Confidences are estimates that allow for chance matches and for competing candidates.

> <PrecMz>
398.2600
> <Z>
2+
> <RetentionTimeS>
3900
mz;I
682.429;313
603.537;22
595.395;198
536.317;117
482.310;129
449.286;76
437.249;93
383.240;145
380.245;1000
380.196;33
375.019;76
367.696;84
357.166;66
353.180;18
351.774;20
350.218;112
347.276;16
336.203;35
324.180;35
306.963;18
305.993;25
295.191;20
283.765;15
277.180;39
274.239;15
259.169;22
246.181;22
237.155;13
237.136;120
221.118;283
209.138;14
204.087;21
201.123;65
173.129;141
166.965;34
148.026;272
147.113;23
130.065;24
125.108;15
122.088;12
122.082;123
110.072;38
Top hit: LSLVHVK (confidence 0.50) / LSIVHVK (confidence 0.50)
The I/L forms fit the peaks equally well.
Precursor neutral mass: 794.505 Da
Peak assignments for the leading candidate:
110.072	imm(H)
147.113	y_1
173.129	a_2
201.123	b_2
246.181	y_2
336.203	VHV internal
350.218	LVH internal
383.240	y_3
437.249	SLVH internal
449.286	LVHV internal
482.310	y_4
595.395	y_5
682.429	y_6

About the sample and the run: The sample originates from Homo sapiens. Fragmented using HCD.